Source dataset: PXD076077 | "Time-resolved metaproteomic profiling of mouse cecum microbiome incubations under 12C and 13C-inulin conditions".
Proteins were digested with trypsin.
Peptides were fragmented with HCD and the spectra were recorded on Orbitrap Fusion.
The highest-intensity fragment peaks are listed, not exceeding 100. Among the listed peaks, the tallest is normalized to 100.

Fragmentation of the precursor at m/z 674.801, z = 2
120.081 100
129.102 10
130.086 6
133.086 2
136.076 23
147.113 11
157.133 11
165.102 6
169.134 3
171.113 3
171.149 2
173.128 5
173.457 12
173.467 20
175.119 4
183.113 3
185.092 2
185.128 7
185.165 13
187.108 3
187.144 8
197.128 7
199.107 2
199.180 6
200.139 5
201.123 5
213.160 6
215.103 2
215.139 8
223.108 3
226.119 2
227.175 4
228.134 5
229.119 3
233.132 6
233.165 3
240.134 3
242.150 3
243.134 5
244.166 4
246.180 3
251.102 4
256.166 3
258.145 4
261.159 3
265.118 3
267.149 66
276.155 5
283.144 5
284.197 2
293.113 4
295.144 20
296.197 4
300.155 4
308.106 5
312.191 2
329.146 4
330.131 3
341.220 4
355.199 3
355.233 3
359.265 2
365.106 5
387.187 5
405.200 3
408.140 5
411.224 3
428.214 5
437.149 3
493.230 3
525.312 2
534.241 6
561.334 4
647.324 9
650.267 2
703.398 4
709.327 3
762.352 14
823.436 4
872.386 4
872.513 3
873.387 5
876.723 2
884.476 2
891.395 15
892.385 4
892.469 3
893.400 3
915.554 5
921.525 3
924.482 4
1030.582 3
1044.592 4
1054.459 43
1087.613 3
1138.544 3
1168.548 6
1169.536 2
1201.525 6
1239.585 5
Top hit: FFYEDLEEEK
ID confidence: almost certain
Modified residues: none
Theoretical neutral mass: 1347.5871 Da
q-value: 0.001
Peptide ends: one end was not made by the enzyme
Residues whose order the peaks leave open: none
Peaks accounted for:
  120.081 immonium F
  129.102 y1-H2O
  130.086 y1-NH3
  136.076 immonium Y
  147.113 y1
  201.123 int DL-CO
  215.139 int LE-CO
  229.119 int DL
  243.134 int LE
  258.145 y2-H2O
  265.118 int YE-CO
  267.149 a2
  276.155 y2
  293.113 int YE
  295.144 b2
  387.187 y3-H2O
  405.200 y3
  408.140 int YED
  534.241 y4
  647.324 y5
  762.352 y6
  873.387 y7-H2O
  891.395 y7
  1054.459 y8
  1201.525 y9